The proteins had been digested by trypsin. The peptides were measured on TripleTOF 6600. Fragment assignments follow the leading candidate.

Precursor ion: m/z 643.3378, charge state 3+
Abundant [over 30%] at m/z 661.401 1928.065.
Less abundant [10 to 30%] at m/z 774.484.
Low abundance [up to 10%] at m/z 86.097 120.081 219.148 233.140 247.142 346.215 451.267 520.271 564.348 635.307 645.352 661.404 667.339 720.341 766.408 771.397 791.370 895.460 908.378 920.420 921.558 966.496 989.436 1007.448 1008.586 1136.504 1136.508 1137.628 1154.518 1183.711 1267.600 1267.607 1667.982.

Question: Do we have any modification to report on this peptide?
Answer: No, there is none to report.

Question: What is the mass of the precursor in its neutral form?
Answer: Subtract 1.00728 from the m/z and multiply the result by 3: 1926.992 Da.

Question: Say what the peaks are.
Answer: y(3) (451.27) | y(4) (564.35) | y(5) (661.40) | y(6) (774.48) | y(7) (921.56) | y(8) (1008.59) | y(9) (1137.63) | b(2) (247.14) | b(3) (346.22) | b(6) (720.34) | b(7) (791.37) | b(8) (920.42) | b(9) (1007.45) | b(10) (1154.52) | b(11) (1267.60) | b(9)-H2O (989.44) | b(10)-H2O (1136.51) | a(2) (219.15) | Imm-L/I (86.10) | Imm-F (120.08)

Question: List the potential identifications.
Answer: VFVMDQAESFLPLYLR - 99%

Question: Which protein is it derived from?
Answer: Chaperone protein HtpG (htpG, Q3KFT8), residues 310 to 325.